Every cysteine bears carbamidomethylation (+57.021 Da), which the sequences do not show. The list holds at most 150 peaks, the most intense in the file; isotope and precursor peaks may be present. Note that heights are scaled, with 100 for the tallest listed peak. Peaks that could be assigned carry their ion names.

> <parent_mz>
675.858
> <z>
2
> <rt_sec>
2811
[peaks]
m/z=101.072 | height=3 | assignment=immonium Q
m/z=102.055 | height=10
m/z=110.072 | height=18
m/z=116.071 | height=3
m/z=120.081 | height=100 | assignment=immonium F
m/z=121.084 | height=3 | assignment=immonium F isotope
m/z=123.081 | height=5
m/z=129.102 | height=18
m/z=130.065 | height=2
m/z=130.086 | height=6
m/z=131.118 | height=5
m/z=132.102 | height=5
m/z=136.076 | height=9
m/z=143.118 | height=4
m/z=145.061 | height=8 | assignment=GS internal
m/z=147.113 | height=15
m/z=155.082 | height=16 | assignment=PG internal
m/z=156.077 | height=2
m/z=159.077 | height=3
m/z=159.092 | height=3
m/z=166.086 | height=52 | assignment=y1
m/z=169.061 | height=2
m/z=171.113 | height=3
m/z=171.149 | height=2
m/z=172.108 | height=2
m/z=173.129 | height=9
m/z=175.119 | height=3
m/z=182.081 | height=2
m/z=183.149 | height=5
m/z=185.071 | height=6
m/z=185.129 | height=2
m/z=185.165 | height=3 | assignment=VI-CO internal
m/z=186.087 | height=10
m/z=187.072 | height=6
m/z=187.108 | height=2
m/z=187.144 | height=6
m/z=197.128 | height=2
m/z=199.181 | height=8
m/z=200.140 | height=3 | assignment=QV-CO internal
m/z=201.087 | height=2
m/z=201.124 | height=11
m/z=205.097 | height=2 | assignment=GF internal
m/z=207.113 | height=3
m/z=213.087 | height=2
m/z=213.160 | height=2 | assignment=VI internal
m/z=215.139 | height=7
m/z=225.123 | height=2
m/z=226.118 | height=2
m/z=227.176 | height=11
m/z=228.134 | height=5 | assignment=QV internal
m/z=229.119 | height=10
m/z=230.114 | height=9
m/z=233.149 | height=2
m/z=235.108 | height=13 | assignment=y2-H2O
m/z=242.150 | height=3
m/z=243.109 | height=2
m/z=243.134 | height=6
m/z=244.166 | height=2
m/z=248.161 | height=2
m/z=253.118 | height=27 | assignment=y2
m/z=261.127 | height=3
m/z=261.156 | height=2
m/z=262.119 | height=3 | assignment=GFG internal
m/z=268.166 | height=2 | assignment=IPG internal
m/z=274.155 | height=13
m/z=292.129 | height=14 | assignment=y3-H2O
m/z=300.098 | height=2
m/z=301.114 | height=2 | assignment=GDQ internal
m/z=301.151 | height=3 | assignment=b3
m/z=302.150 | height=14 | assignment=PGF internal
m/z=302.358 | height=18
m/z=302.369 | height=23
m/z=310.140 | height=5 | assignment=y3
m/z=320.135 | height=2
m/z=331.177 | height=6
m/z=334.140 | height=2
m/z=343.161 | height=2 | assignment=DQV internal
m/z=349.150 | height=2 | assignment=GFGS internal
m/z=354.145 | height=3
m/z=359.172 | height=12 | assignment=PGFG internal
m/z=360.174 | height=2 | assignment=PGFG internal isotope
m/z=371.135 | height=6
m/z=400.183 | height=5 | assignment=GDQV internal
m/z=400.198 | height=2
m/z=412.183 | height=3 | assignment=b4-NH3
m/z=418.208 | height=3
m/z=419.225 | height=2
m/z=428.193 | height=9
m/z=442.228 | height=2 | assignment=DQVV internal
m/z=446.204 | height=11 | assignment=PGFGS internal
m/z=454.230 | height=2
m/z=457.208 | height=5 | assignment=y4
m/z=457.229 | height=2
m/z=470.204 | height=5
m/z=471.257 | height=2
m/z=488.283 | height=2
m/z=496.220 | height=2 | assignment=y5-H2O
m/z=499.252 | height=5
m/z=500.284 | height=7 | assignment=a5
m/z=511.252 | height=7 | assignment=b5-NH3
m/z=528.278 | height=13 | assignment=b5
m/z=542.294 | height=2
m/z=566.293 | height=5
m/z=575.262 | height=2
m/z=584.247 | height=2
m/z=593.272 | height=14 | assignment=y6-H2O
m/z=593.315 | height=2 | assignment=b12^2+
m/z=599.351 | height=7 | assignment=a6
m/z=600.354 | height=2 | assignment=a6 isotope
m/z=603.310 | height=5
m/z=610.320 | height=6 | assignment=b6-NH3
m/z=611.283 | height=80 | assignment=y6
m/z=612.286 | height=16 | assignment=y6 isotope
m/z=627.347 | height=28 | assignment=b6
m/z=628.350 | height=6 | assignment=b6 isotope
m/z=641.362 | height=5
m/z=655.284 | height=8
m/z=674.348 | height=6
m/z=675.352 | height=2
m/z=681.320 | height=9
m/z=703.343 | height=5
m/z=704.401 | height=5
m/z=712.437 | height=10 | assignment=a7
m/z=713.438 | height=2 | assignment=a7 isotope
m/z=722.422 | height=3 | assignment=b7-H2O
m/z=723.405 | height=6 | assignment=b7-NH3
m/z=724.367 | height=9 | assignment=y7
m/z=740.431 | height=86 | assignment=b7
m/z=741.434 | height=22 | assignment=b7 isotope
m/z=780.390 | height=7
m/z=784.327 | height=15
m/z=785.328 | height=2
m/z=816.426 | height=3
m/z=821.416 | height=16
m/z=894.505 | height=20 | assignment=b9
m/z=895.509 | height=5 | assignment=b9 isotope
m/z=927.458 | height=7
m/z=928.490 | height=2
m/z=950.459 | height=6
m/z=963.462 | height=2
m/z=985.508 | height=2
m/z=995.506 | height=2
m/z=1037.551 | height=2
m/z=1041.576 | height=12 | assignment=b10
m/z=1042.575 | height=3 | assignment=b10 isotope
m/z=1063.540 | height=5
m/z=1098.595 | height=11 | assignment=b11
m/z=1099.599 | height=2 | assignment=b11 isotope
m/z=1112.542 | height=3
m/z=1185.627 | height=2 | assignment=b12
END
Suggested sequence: KGDQVVIPGFGSF
Conf.: secure
Modifications: none | Elemental formula: C63H95N15O18 | Intensity explained: 59% | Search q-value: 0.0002 | Cleavage: one end was not made by the enzyme

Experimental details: Species of origin: Legionella pneumophila. Proteolysis: trypsin. Note that the data were acquired on Q Exactive with HCD fragmentation.